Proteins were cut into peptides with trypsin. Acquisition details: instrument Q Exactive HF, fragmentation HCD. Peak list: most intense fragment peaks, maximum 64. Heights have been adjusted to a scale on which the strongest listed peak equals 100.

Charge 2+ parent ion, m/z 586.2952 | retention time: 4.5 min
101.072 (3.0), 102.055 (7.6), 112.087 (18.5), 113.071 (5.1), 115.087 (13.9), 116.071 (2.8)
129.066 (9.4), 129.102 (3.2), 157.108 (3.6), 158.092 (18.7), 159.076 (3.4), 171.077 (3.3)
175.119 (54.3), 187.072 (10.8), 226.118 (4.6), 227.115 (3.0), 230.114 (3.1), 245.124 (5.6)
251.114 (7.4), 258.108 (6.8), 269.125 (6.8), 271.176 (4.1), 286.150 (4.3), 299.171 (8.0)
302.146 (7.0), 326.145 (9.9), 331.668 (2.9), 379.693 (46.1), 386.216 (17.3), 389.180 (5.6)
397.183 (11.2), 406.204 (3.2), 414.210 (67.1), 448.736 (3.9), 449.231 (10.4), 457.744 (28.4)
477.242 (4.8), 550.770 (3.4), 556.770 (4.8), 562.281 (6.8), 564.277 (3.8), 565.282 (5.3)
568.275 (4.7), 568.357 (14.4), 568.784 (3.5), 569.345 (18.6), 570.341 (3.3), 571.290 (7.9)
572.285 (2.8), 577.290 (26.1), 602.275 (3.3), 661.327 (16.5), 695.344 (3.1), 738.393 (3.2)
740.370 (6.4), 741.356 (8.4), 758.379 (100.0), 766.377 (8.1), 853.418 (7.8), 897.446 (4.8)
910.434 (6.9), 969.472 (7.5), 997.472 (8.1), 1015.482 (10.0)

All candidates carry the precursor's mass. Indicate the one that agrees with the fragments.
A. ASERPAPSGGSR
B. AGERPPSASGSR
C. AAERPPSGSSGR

AGERPPSASGSR, option B.

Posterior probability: 0.99
Interpreted peaks: y1 at 175.12; y4 at 406.20; y5 at 477.24; y6 at 564.28; y7 at 661.33; y8 at 758.38; y8++ at 379.69; y9++ at 457.74; y11++ at 550.77; b2 at 129.07; b3 at 258.11; b4 at 414.21; b7 at 695.34; b8 at 766.38; b9 at 853.42; b10 at 910.43; b11 at 997.47; y1-H2O at 157.11; y1-NH3 at 158.09; y2-NH3 at 245.12; y3-NH3 at 302.15; y4-NH3 at 389.18; y8-H2O at 740.37; y8-NH3 at 741.36; y9-NH3 at 897.45; y9-H2O++ at 448.74; y9-NH3++ at 449.23; b4-NH3 at 397.18; a2 at 101.07; a3 at 230.11; a4 at 386.22; a8 at 738.39; a11 at 969.47; parent-H2O++ at 577.29; internal SA at 159.08; internal GE at 187.07; internal ER at 286.15; immonium E at 102.06; immonium R-NH3 at 112.09